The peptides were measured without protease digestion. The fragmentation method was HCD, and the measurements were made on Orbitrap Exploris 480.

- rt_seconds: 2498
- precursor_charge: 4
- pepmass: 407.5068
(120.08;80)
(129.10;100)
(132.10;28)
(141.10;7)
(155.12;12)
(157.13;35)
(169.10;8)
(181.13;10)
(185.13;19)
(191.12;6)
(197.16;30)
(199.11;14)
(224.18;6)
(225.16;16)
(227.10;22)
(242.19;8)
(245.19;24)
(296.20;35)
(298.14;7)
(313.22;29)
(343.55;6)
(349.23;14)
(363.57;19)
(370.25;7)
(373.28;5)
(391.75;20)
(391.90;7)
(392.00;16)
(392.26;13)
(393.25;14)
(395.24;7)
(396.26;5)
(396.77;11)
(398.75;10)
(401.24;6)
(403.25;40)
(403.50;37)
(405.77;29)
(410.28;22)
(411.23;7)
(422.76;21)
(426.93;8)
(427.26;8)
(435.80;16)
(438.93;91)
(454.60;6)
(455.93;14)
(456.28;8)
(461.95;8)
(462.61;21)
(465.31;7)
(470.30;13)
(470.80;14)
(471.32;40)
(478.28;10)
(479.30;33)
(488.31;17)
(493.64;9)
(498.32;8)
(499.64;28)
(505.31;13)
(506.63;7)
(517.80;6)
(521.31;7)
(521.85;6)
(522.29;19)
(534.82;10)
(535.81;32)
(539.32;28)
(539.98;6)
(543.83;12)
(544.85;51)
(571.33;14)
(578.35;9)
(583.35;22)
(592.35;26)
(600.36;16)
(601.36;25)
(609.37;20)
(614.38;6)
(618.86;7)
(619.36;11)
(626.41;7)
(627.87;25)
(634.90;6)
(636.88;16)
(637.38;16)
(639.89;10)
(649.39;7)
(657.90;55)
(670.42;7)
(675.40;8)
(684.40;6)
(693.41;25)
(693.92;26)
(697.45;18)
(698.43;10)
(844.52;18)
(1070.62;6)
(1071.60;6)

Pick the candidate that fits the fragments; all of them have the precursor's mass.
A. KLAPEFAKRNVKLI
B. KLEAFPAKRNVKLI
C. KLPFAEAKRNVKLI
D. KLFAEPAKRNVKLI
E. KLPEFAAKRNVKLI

Answer: A

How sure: firm, 99%
Annotated peaks:
imm F 120.08
y(1)+ 132.10
internal AP-CO 141.10
internal LA-CO 157.13
internal AP 169.10
internal LA 185.13
internal PE-CO 199.11
b(2)-H2O+ 224.18
b(2)-NH3+ 225.16
internal PE 227.10
b(2)+ 242.19
y(2)+ 245.19
b(3)-NH3+ 296.20
internal APE 298.14
b(3)+ 313.22
y(9)+++ 363.57
y(3)+ 373.28
b(4)-NH3+ 393.25
precursor-NH3++++ 403.25
precursor-NH3++++ isotope 403.50
b(4)+ 410.28
y(7)++ 435.80
y(11)+++ 438.93
y(12)+++ 462.61
y(8)++ 471.32
internal KRNV 498.32
b(9)++ 521.31
b(5)+ 539.32
y(9)++ 544.85
y(10)-H2O++ 600.36
y(10)++ 609.37
b(11)-H2O++ 618.86
b(11)++ 627.87
y(11)-NH3++ 649.39
y(11)++ 657.90
y(12)++ 693.41
y(12)++ isotope 693.92